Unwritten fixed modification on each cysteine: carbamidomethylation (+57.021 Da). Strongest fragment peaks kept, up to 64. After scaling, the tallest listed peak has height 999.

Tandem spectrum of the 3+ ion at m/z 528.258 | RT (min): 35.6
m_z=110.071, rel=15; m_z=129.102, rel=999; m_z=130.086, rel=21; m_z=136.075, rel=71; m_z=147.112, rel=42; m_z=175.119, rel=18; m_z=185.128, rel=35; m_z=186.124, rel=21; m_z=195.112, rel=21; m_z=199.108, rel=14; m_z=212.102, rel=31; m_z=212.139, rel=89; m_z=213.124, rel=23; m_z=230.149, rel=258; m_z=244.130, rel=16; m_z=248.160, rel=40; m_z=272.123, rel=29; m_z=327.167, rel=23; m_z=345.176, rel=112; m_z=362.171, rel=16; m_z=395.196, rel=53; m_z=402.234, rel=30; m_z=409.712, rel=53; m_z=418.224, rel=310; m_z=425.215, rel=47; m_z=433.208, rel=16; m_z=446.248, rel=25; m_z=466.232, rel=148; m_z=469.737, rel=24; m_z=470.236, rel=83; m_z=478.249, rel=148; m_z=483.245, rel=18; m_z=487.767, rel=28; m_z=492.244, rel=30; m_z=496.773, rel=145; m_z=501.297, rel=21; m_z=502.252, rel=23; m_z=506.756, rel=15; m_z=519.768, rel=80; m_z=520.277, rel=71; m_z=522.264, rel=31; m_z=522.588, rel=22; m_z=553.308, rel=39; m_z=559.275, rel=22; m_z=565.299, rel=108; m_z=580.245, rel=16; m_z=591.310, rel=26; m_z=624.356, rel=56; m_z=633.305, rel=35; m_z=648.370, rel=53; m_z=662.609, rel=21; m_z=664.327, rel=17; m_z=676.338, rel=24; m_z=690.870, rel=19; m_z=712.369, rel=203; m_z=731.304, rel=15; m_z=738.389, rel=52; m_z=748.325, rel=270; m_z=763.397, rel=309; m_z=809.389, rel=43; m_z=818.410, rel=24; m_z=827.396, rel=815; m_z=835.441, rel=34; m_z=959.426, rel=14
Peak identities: 175.12 (y1 +R), 425.22 (y3 +YS), 553.31 (y4 +K), 738.39 (y6 +NA), 835.44 (y7 +P), 418.22 (y7++), 470.24 (b4), 633.31 (b5 +Y), 748.33 (b6 +D), 959.43 (b8 +PN), 818.41 (y7-NH3), 409.71 (y7-NH3++), 731.30 (b6-NH3), 522.59 (parent-NH3+++), 136.08 (Imm-Y)
Leading candidate: RTPDYDPNAKYSR
Conf.: very high
Modifications: none
Cleavages seen: 8 of 12
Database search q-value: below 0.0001
Residues whose order the peaks leave open: R1-D4, Y11-S12
Probably co-isolated: TKDFVAM(+15.99)TK, charge 2, m/z 528.77; its peaks: 147.11 (y1), 230.15 (b2), 248.16 (y2), 345.18 (b3), 395.20 (y3), 466.23 (y4), 492.24 (b4), 565.30 (y5), 591.31 (b5), 712.37 (y6), 809.39 (b7), 827.40 (y7)

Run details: The proteins had been digested by trypsin. Peptides were fragmented with HCD and the spectra were recorded on Orbitrap Exploris 480.